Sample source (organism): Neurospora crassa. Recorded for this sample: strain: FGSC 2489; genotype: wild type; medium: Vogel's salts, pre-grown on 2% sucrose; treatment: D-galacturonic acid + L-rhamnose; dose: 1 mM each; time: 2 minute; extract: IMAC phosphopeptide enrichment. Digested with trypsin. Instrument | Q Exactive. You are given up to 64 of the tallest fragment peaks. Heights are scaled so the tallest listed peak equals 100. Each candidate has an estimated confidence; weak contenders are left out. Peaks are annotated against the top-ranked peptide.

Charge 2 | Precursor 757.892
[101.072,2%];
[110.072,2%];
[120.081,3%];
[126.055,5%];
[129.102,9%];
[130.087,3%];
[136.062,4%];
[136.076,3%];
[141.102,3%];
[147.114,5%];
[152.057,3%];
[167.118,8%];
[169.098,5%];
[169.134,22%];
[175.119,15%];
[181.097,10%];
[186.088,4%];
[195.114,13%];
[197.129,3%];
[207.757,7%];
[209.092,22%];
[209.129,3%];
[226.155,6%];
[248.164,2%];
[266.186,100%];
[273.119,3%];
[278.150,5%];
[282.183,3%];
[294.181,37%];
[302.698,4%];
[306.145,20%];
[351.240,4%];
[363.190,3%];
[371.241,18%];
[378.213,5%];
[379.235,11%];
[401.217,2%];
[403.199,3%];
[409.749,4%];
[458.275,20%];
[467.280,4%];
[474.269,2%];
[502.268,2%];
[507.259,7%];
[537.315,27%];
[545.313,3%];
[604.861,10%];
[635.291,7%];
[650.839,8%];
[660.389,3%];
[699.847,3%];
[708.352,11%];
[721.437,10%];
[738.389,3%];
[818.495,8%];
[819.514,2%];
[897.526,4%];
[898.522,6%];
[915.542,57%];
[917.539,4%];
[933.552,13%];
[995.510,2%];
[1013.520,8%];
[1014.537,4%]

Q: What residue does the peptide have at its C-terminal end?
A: Arginine, written R.

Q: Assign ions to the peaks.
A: 175.119 is y1; 371.241 is y3; 635.291 is y5; 1013.520 is y9; 507.259 is y9 2+; 209.092 is b2; 306.145 is b3; 403.199 is b4; 502.268 is b5; 537.315 is y5-H3PO4; 721.437 is y7-H3PO4; 818.495 is y8-H3PO4; 409.749 is y8-H3PO4 2+; 915.542 is y9-H3PO4; 995.510 is y9-H2O; 458.275 is y9-H3PO4 2+; 604.861 is y12-H3PO4 2+; 181.097 is a2; 278.150 is a3; 474.269 is a5; 141.102 is internal-PA-CO; 167.118 is internal-PP-CO; 169.098 is internal-PA; 169.134 is internal-PV-CO; 195.114 is internal-PP; 197.129 is internal-PV; 282.183 is internal-PAL; 294.181 is internal-PPV; 379.235 is internal-PPAL; 101.072 is imm. Q

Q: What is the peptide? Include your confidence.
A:
* (-17.03)-QPPPVPPALPS(+79.97)PVR	99%

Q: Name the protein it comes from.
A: Vacuolar protein sorting-associated protein Vps5 (NCU04137, F5HEM8), residues 147 to 160.

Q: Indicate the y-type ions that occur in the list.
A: y1, y3, y5 and y9.

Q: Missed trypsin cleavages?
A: The peptide contains none.

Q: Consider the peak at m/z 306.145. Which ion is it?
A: m/z: 306.145 | Ion: b3 | Description: the first 3 residues (QPP), charge 1+